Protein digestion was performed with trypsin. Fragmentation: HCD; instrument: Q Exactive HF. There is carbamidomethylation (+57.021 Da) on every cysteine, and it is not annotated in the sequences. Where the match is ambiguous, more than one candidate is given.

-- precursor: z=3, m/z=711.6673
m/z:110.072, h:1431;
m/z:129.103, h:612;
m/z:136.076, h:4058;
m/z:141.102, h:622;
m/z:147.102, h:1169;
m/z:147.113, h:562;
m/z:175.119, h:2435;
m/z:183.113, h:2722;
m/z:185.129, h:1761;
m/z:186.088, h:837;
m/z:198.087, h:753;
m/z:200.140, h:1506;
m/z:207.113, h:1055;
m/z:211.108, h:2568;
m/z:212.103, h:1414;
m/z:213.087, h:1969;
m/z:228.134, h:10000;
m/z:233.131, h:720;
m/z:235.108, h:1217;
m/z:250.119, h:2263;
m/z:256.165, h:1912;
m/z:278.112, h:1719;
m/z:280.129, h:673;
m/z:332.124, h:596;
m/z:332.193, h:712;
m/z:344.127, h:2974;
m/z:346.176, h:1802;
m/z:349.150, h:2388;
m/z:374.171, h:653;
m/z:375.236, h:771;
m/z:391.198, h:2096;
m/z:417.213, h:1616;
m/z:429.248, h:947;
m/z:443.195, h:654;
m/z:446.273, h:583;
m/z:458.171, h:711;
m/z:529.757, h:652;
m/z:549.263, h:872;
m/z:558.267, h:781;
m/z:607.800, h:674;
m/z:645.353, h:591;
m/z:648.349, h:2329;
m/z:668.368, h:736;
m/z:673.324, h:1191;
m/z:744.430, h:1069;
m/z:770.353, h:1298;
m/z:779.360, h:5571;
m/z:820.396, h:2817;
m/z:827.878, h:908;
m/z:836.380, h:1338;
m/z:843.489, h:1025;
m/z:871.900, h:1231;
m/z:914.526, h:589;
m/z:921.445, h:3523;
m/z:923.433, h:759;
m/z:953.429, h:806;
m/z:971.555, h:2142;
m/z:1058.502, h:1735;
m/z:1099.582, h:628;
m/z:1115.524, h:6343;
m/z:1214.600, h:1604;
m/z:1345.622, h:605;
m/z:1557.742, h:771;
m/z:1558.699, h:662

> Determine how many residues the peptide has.
It contains 20 residues.

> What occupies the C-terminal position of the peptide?
R, that is, arginine.

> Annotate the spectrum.
175.12 is y1, 375.24 is y3, 446.27 is y4, 648.35 is y6, 820.40 is y8, 921.45 is y9, 1058.50 is y10, 529.76 is y10++, 1115.52 is y11, 558.27 is y11++, 1214.60 is y12, 607.80 is y12++, 1345.62 is y13, 779.36 is y15++, 836.38 is y16++, 871.90 is y17++, 953.43 is y18++, 228.13 is b2, 391.20 is b3, 673.32 is b6, 429.25 is y4-NH3, 549.26 is y11-H2O++, 827.88 is y16-NH3++, 211.11 is b2-NH3, 374.17 is b3-NH3, 770.35 is b7-H2O, 200.14 is a2, 186.09 is internal-AN, 207.11 is internal-YA-CO, 212.10 is internal-NP, 213.09 is internal-PD, 235.11 is internal-YA, 250.12 is internal-NY-CO, 278.11 is internal-NY, 344.13 is internal-PDM, 349.15 is internal-NYA, 443.20 is internal-PDMV, 458.17 is internal-NPDM, 110.07 is imm(H), 136.08 is imm(Y)

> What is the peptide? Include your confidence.
INYANPDMVGHTGDMAATVR, 99%